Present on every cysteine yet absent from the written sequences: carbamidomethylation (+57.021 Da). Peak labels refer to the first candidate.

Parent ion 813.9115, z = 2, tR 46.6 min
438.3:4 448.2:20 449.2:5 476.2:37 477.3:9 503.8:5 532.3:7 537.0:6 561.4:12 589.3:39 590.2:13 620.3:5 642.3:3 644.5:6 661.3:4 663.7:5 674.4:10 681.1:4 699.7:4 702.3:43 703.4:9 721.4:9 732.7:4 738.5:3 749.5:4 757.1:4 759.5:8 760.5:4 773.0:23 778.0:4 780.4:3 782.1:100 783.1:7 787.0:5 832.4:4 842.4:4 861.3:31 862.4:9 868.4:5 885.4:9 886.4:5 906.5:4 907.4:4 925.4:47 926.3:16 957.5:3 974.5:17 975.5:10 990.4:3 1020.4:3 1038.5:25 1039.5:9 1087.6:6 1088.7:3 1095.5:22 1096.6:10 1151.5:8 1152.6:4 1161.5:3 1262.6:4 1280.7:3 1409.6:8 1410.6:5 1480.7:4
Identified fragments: [(448.2, "y4"), (620.3, "y6"), (721.4, "y7"), (868.4, "y8"), (925.4, "y9"), (1038.5, "y10"), (476.2, "b5"), (589.3, "b6"), (702.3, "b7"), (759.5, "b8"), (906.5, "b9"), (1280.7, "b13"), (1409.6, "b14"), (1480.7, "b15"), (1020.4, "y10-H2O"), (990.4, "b10-NH3"), (1161.5, "b12-H2O"), (1262.6, "b13-H2O"), (561.4, "a6"), (674.4, "a7"), (449.2, "y4 13C"), (477.3, "b5 13C"), (590.2, "b6 13C"), (703.4, "b7 13C"), (760.5, "b8 13C"), (926.3, "y9 13C"), (1039.5, "y10 13C"), (1410.6, "b14 13C")]
Peptide candidates:
- (-17.03)-QLGGHLIGM(+15.99)TTATEAK [99%]
Mods: cyclisation to pyroglutamate on the N-terminus and oxidation on M9
Molecular formula: C69H115N19O24S
Calculated mass: 1625.8083 Da
Precursor mass error: +0.1 ppm
Share of listed intensity explained: 51%

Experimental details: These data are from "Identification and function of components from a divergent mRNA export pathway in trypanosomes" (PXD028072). The sample comes from Trypanosoma cruzi Dm28c. Experimental condition: strain: Dm28c; genotype: wild type. Enzymatic digestion was performed using trypsin. The measurements were made on LTQ Orbitrap XL ETD. Fragment tolerance: 0.5 m/z.